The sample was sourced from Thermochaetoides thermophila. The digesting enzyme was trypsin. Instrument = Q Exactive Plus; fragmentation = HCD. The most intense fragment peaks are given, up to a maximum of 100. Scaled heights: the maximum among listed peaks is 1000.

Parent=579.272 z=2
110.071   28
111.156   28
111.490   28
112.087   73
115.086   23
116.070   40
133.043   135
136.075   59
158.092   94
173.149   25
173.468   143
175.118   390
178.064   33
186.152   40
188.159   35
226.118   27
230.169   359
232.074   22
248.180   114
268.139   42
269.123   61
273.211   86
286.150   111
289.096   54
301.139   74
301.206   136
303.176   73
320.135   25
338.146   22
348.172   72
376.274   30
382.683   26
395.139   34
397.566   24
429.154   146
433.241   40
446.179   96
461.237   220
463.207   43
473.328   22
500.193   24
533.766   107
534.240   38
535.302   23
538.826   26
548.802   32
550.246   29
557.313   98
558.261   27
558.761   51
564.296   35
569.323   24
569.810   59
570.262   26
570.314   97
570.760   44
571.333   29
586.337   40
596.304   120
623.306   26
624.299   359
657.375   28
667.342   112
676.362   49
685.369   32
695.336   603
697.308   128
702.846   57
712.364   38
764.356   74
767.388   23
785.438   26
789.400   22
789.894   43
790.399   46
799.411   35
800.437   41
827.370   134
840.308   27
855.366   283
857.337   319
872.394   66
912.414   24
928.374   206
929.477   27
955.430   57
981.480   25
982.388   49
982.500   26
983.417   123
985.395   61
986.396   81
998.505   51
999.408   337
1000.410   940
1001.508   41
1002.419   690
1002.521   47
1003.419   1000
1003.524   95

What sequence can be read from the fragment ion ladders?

The precursor is at m/z 579.272, its charge is 2+, and its neutral mass is 1156.529 Da.

y ions read from the C-terminal end; the starting point is water plus a proton (19.018):
y1 175.118: +156.100 = R
y2 303.176: +128.058 = Q
y3 463.207: +160.031 = C(+57.02)
y4 534.240: +71.033 = A
y5 697.308: +163.068 = Y
y6 857.337: +160.029 = C(+57.02)
Spacing between the final y ion and MH+: 300.20 = A with the terminal +229.16

b ladder as read from the N-terminus, with a proton (1.007) as the base:
b1 301.206: +300.199 = A with the terminal +229.16
b2 461.237: +160.031 = C(+57.02)
b3 624.299: +163.062 = Y
b4 695.336: +71.037 = A
b5 855.366: +160.030 = C(+57.02)
b6 983.417: +128.051 = Q
Gap between the last b ion and the whole peptide (MH+, less water): 156.11 = R

The matching sequence is [+229.1629]-AC[+57.0215]YAC[+57.0215]QR, which has a calculated mass of 1156.532 Da.

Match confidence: 99%
Fragment ions:
b(4) 695.34
y(1) 175.12
intact tag 230.17
b(3) 624.30
y(6) 857.34
b(5) 855.37
b(2) 461.24
b(1) 301.21
imm. C(cam) 133.04
a(5) 827.37
y(5) 697.31
b(6) 983.42
a(3) 596.30
a(4) 667.34
y(2)-NH3 286.15
y(3)-NH3 446.18
y(1)-NH3 158.09
a(1) 273.21
imm. R-NH3 112.09
y(2) 303.18
imm. Y 136.08
a(6) 955.43
p-NH3++ 570.76
y(3) 463.21
a(2) 433.24
y(4) 534.24
internal C[+57.0215]YA 395.14
y(6)-NH3 840.31
p-H2O++ 570.26